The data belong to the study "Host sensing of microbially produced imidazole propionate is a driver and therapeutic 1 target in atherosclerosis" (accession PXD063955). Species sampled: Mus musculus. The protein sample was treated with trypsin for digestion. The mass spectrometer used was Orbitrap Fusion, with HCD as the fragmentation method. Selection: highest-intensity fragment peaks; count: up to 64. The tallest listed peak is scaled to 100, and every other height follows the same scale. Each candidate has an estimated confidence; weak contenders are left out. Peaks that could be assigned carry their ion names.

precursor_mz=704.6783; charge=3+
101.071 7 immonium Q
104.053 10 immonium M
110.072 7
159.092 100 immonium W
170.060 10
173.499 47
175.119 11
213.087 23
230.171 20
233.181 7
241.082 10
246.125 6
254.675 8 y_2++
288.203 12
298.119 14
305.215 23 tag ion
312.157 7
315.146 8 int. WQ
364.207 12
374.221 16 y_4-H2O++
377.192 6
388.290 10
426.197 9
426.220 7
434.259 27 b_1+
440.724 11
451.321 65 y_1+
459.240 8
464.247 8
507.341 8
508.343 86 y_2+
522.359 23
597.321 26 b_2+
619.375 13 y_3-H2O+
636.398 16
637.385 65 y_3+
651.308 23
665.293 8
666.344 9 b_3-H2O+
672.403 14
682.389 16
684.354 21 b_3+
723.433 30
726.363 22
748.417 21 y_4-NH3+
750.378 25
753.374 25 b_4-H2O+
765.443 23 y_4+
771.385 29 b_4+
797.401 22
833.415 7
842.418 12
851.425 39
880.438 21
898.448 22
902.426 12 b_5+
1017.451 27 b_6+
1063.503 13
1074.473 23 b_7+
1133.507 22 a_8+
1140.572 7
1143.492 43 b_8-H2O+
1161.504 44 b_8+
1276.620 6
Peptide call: [+304.2071]-EYSSMDGSWQEGK[+304.2071] - 99%
Molecular formula: C79[13C]14H140N18[15N]4O31S; Precursor error: +0.2 ppm; Source protein: Sphingosine-1-phosphate lyase 1 (Sgpl1, Q8R0X7); Position in protein: 132-144; Protein's organism: Mus musculus; Order taken from the database: none
Likely also present: [+304.2071]-EYEATLEEC[+57.0215]C[+57.0215]AK[+304.2071]/3 at m/z 704.35, with y_2+ 522.359, y_3+ 682.389, b_3+ 726.363, b_4+ 797.401, y_4+ 842.418, b_5+ 898.448, b_7+ 1140.572